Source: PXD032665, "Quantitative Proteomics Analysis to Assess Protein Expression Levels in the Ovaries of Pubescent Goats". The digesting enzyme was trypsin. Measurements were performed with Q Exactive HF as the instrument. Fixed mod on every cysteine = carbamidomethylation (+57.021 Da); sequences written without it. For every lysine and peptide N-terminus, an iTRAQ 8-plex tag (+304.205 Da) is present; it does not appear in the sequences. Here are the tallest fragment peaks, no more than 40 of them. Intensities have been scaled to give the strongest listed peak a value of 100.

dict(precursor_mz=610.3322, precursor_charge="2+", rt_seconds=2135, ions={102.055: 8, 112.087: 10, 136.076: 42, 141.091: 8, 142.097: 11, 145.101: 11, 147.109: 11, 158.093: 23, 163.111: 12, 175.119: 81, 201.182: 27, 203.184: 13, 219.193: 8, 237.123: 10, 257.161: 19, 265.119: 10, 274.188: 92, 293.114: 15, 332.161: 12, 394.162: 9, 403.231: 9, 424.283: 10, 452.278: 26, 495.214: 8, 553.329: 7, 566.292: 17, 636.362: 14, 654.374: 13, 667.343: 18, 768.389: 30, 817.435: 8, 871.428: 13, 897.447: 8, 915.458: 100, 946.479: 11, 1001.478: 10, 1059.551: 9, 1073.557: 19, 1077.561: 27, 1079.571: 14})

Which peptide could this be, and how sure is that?
FTTYEVR - confident, 99%

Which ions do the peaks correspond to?
y2+ = 274.19; y1+ = 175.12; imm(Y) = 136.08; y6+ = 768.39; b1+ = 452.28; y1-NH3+ = 158.09; y2-NH3+ = 257.16; y5+ = 667.34; y4+ = 566.29; int. YE = 293.11; b3-H2O+ = 636.36; b3+ = 654.37; b5+ = 946.48; a1+ = 424.28; imm(R-NH3) = 112.09; int. TY = 265.12; int. TY-CO = 237.12; int. TYE = 394.16; y3+ = 403.23; imm(E) = 102.06; b4+ = 817.44; b2+ = 553.33